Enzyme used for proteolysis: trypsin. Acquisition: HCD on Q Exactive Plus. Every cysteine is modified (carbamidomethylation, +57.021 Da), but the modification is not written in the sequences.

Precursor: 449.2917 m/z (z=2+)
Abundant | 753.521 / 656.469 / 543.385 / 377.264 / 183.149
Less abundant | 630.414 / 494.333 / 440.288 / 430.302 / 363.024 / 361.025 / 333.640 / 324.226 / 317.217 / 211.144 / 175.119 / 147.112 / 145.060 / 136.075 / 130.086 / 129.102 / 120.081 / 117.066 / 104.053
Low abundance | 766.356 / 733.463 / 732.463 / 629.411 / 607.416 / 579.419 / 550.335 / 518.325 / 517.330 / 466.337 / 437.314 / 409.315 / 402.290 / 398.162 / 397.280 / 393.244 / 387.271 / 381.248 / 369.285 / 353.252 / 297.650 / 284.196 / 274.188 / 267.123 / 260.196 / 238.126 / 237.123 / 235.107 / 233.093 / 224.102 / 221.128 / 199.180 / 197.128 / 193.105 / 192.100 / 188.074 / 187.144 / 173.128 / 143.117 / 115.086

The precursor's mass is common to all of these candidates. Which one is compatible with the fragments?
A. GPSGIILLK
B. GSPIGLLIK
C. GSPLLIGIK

Answer: C, GSPLLIGIK. b and y ions matched in the spectrum: 3 for A, 7 for B and 9 for C.

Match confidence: 0.99
Labelled peaks:
a2+	117.07
y1-H2O+	129.10
y1-NH3+	130.09
b2+	145.06
y1+	147.11
int PL-CO	183.15
int PL	211.14
b3-H2O+	224.10
y2+	260.20
int LIG	284.20
y3+	317.22
int PLL	324.23
y7++	377.26
int LLIG	397.28
y4+	430.30
int PLLI	437.31
p-H2O++	440.29
int PLLIG	494.33
y5+	543.39
int PLLIGI	607.42
y6+	656.47
b8-H2O+	733.46
y7+	753.52